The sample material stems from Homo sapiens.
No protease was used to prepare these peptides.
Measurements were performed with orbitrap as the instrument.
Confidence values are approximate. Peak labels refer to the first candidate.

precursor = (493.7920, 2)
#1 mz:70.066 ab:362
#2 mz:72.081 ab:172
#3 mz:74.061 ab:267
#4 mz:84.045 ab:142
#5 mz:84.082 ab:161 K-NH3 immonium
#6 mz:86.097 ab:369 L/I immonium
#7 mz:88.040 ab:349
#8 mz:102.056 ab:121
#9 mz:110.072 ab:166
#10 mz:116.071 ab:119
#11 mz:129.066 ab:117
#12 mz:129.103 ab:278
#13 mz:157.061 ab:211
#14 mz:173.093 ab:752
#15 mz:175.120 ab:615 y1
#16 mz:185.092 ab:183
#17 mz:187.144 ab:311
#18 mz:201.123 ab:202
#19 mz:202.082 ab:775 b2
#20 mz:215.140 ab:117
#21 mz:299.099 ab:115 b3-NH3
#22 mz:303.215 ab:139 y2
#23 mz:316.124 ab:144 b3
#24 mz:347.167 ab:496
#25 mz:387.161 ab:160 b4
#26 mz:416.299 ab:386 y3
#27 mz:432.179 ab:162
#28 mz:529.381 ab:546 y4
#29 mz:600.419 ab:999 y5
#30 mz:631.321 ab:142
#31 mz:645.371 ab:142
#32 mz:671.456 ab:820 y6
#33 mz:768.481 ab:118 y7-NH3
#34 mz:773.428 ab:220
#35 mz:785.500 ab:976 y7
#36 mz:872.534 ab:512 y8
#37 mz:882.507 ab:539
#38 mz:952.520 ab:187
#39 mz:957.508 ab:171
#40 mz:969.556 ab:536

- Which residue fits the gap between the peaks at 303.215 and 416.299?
  Subtraction gives 113.084, which matches the residue mass of leucine or isoleucine (L/I) (113.084).

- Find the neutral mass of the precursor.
  A neutral mass of 985.569 Da follows from (m/z − 1.00728) × 2.

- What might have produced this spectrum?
  NSNAAIIKR, probability 99%